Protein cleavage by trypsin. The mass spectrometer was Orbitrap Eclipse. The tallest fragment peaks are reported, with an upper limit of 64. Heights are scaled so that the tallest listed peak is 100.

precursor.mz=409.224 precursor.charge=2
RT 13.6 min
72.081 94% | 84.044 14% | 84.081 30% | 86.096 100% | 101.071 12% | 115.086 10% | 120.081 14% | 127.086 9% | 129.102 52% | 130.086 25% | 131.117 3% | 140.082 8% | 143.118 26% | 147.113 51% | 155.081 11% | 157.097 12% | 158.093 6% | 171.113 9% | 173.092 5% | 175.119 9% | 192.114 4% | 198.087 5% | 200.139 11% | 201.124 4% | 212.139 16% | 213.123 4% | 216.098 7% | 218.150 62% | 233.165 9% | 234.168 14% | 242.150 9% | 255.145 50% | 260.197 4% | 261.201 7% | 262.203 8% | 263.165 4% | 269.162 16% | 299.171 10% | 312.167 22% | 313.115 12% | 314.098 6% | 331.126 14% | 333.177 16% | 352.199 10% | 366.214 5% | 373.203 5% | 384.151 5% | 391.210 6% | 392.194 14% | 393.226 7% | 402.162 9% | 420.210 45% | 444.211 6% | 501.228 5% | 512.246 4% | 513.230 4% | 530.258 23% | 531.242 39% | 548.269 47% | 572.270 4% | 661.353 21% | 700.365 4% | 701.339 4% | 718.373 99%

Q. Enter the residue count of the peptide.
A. Residue count: 8.

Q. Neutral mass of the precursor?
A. Using (m/z − 1.00728) × 2, the mass is 816.433 Da.

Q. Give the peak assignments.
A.
  147.113 y1
  218.150 y2
  333.177 y3
  420.210 y4
  548.269 y5
  661.353 y6
  718.373 y7
  157.097 b2
  130.086 y1-NH3
  200.139 y2-H2O
  201.124 y2-NH3
  530.258 y5-H2O
  531.242 y5-NH3
  700.365 y7-H2O
  129.102 a2
  143.118 int(GI-CO)
  171.113 int(GI)
  198.087 int(QS-H2O)
  216.098 int(QS)
  242.150 int(IQ)
  299.171 int(GIQ)
  313.115 int(QSD-H2O)
  331.126 int(QSD)
  402.162 int(QSDA)
  444.211 int(IQSD)
  72.081 V immonium
  84.044 Q-NH3 immonium
  84.081 K-NH3 immonium
  86.096 L/I immonium
  101.071 Q immonium

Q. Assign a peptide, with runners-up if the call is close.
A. VGIQSDAK, 99%